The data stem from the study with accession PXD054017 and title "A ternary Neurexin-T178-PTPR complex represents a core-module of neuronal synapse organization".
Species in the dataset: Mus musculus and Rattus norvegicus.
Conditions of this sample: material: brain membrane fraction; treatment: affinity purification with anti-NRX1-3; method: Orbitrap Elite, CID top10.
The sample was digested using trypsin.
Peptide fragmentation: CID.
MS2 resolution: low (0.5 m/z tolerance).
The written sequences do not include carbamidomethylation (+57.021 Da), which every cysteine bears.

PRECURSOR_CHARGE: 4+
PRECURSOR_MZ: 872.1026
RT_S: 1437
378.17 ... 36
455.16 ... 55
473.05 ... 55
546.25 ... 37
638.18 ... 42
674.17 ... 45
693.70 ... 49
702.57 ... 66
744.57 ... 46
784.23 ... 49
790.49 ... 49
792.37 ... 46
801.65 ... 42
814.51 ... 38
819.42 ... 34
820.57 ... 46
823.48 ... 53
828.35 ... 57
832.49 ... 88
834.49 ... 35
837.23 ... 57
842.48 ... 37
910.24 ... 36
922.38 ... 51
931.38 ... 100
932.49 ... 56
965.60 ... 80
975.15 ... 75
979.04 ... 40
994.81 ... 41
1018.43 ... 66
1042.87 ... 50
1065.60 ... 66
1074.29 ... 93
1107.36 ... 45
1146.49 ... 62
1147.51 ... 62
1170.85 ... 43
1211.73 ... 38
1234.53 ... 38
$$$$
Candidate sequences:
1. QQECQQESQQECQQESQQESQQESQQGSS, probability 0.90
Calculated monoisotopic mass: 3484.3611 Da
Mass error: +5.8 ppm
From protein: Protein S100-A16 (S100a16, Q9D708)
Position in protein: 96-124
Order not shown by the fragments: Q1-C4, Q5-E7, S8-Q14, S16-E19, S20-Q25, Q26-S29
What each peak is: y4 (378.17); b4 (546.25); b14(2+) (910.24); b7 (931.38); b7+i (932.49); b15(2+) (975.15); b8 or b16(2+) (1018.43); y10 (1065.60); b9 or b18(2+) (1146.49)